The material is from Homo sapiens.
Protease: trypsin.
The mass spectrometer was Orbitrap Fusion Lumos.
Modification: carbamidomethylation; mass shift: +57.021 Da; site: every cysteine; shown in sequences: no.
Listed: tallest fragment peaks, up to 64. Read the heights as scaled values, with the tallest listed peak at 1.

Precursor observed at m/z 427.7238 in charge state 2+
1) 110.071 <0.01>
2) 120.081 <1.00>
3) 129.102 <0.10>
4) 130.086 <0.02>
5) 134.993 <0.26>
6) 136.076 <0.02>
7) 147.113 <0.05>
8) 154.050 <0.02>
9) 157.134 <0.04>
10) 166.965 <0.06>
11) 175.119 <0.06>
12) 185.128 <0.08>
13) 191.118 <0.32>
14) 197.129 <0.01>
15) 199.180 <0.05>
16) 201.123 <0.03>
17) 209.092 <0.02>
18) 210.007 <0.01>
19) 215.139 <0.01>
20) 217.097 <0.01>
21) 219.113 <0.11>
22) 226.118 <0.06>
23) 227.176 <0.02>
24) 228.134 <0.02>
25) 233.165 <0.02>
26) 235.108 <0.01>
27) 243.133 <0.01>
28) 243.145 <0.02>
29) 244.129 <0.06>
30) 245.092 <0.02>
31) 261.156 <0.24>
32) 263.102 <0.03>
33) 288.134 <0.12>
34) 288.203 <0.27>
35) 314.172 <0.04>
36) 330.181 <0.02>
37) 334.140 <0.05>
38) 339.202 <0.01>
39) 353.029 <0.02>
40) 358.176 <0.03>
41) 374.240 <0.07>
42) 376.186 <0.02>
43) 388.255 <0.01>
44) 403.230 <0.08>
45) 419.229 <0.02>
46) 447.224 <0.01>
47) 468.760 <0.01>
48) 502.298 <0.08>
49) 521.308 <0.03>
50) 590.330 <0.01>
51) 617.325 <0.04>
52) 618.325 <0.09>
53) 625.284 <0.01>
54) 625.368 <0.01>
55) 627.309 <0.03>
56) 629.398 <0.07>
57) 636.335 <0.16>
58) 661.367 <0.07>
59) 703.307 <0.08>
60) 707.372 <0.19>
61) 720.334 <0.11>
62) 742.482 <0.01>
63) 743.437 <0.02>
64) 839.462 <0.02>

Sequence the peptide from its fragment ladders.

With m/z 427.7238 and charge 2+, the precursor has a neutral mass of 853.433 Da.

y ions, from the C-terminus, starting at water plus a proton (19.018):
y1 147.113: +128.095 = K
y2 261.156: +114.043 = N
y3 374.240: +113.084 = L/I
y4 521.308: +147.068 = F
y5 636.335: +115.027 = a mass that would fit D
y6 707.372: +71.037 = A
Mass difference, last y ion to MH+: 147.07 = F

b-ion ladder, read starting at the N-terminus, from a single proton (1.007):
b2 219.113: +218.106 = tentatively A + F, order unknown
b3 334.140: +115.027 = a mass that would fit D

Together the steps give FA(115.027 Da)FLNK, with each open stretch written as its mass. Read L as L or I.

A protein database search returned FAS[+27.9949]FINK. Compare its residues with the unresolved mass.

S[+27.9949] weighs 115.027, for the gap of 115.027.
Total: 853.433 Da calculated, 853.433 Da from the precursor.

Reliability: probable, 90%
Explained peaks: 147.113 (y1); 261.156 (y2); 374.240 (y3); 521.308 (y4); 636.335 (y5); 707.372 (y6); 219.113 (b2); 334.140 (b3); 129.102 (y1-18); 130.086 (y1-17); 243.145 (y2-18); 244.129 (y2-17); 618.325 (y5-18); 191.118 (a2); 228.134 (int IN); 235.108 (int S[+27.9949]F-28); 245.092 (int S[+27.9949]F-18); 263.102 (int S[+27.9949]F); 358.176 (int S[+27.9949]FI-18); 376.186 (int S[+27.9949]FI); 447.224 (int AS[+27.9949]FI); 120.081 (F immonium)